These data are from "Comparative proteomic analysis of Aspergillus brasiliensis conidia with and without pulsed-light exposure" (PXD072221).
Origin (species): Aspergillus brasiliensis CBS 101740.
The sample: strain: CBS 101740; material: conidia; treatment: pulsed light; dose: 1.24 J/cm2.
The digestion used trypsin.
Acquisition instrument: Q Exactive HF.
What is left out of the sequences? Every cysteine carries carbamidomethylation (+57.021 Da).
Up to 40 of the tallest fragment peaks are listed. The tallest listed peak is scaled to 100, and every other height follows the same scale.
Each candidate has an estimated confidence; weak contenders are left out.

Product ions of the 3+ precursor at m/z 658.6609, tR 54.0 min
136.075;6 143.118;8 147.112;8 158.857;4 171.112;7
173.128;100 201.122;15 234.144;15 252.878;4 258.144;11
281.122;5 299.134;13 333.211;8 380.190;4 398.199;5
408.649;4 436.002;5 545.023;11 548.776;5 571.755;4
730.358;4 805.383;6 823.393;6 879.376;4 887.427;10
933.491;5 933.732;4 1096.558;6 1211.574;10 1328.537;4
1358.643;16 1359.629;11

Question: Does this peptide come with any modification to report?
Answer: No, there is none to report.

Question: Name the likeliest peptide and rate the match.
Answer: SLGASTVFDYKDDEIVSK (high, 99%)

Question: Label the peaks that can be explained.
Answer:
- 173.128: a2
- 1358.643: y11
- 201.122: b2
- 234.144: y2
- 258.144: b3
- 887.427: y16++
- 1211.574: y10
- 143.118: LG-CO internal
- 333.211: y3
- 147.112: y1
- 171.112: LG internal
- 136.075: imm Y
- 805.383: y7
- 823.393: y14++
- 933.491: y8
- 398.199: b5-H2O
- 548.776: y9++

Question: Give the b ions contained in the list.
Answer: b2 and b3.